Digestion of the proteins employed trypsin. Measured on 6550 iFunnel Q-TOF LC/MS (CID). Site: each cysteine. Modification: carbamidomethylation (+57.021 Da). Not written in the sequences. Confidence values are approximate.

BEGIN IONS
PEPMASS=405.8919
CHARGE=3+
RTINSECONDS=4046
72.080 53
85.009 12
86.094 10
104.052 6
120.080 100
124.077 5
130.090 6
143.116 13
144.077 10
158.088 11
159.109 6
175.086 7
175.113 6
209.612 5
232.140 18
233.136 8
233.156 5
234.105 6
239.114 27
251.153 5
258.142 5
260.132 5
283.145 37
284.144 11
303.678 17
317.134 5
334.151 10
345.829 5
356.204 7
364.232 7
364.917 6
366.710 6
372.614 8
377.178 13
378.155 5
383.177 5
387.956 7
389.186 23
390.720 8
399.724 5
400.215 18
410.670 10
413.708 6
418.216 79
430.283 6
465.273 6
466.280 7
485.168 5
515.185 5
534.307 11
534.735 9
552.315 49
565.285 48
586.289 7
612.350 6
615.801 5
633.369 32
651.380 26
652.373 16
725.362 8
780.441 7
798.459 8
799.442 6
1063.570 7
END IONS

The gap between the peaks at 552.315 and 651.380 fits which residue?
A difference of 99.065 is observed; it matches valine (V), residue mass 99.068.

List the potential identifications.
THLLSVFWGR 0.98

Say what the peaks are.
mz,ion
72.080,immonium V
86.094,immonium L/I
120.080,immonium F
158.088,y(1)-NH3+
209.612,y(3)++
232.140,y(2)+
239.114,b(2)+
283.145,y(4)++
334.151,int. FW
364.232,int. HLL
390.720,b(7)-H2O++
399.724,b(7)++
400.215,precursor-NH3+++
418.216,y(3)+
465.273,b(4)+
534.307,b(5)-H2O+
552.315,b(5)+
565.285,y(4)+
633.369,b(6)-H2O+
651.380,b(6)+
780.441,b(7)-H2O+
798.459,b(7)+

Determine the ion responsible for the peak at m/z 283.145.
The ion y(4)++ accounts for m/z 283.145: the last 4 residues (FWGR), charge 2+.